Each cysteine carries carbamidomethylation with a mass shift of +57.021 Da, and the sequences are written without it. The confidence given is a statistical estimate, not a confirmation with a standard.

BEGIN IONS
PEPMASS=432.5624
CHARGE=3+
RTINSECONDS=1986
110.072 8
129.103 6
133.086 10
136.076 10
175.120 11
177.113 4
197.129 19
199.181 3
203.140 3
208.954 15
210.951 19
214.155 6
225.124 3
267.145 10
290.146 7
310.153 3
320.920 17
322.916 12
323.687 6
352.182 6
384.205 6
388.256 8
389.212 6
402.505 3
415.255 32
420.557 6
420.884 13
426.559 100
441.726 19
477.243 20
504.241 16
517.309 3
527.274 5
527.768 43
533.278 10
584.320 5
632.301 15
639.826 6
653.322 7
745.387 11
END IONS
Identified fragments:
* 175.120 = y1
* 290.146 = y2
* 389.212 = y3
* 504.241 = y4
* 632.301 = y5
* 745.387 = y6
* 441.726 = y7²⁺
* 477.243 = y8²⁺
* 527.768 = y9²⁺
* 352.182 = y9³⁺
* 225.124 = b2-NH3
* 533.278 = b5-H2O
* 267.145 = b5-H2O²⁺
* 323.687 = b6-H2O²⁺
* 214.155 = a2
* 426.559 = prec-H2O³⁺
* 310.153 = internal-TAH
* 110.072 = imm. H
Likeliest peptide: QLTAHLQDVN(deam)R [99%]
Chemical formula: C54H90N18O19 | Precursor error: +1.9 ppm | Source protein: Dynactin subunit 1 (DCTN1, Q14203) | Protein positions: 522-532 | Species: Homo sapiens | Observed mass: 1294.665 Da | Order taken from the database: Q1-L2

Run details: The sample material stems from Homo sapiens. The protease used was trypsin. The fragments were produced by HCD.